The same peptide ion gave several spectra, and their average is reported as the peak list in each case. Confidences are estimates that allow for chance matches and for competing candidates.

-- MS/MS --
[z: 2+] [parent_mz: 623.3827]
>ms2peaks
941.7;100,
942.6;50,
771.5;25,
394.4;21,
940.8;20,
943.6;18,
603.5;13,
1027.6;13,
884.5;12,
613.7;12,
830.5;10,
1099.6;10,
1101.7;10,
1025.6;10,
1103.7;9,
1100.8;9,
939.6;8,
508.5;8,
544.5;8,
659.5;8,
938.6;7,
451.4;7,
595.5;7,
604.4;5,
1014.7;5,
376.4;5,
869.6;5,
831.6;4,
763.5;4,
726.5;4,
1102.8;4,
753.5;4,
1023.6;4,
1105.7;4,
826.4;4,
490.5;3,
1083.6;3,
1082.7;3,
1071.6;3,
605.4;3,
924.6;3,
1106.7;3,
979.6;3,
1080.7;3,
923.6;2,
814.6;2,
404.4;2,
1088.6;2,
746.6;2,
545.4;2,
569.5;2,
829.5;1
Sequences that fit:
1) (+304.21)-GIQVQIAGR [0.90]
Mods: an iTRAQ 8-plex tag on the N-terminus
Elemental formula: C47[13C]7H96N17[15N]O15
Bond coverage: 7 of 8
Organism: Arabidopsis thaliana
Assigned peaks: 544.5 (y5), 771.5 (y7), 884.5 (y8), 603.5 (b3), 830.5 (b5), 1014.7 (b7), 1071.6 (b8), 753.5 (y7-H2O), 545.4 (y5 iso1), 604.4 (b3 iso1), 831.6 (b5 iso1)

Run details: The biological source of the sample is Arabidopsis thaliana. The peptide ions were fragmented by CID. Fragment tolerance: 0.5 m/z.